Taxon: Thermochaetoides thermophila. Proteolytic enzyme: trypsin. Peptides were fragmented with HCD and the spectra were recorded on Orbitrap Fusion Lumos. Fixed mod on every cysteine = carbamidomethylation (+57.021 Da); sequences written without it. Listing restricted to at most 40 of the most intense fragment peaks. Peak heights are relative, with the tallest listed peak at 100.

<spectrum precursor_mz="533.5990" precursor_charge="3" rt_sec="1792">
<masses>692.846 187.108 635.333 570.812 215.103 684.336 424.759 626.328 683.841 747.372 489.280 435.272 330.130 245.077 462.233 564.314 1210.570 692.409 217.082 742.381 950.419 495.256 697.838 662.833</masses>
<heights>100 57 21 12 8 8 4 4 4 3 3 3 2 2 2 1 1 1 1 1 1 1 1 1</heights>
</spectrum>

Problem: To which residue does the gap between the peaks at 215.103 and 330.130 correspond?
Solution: The peaks are 115.027 apart, matching aspartate (D) with residue mass 115.027.

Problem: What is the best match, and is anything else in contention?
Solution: DVDEYERKEFLR
Estimated confidence: secure, 99%

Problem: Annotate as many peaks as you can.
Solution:
ion	m/z
y(3)+	435.272
y(4)+	564.314
y(5)+	692.409
y(6)++	424.759
y(7)++	489.280
y(8)++	570.812
y(9)++	635.333
y(10)++	692.846
y(10)+++	462.233
y(11)++	742.381
y(11)+++	495.256
b(2)+	215.103
b(3)+	330.130
y(9)-H2O++	626.328
y(10)-H2O++	683.841
y(10)-NH3++	684.336
a(2)+	187.108
internal DE-CO	217.082
internal DE	245.077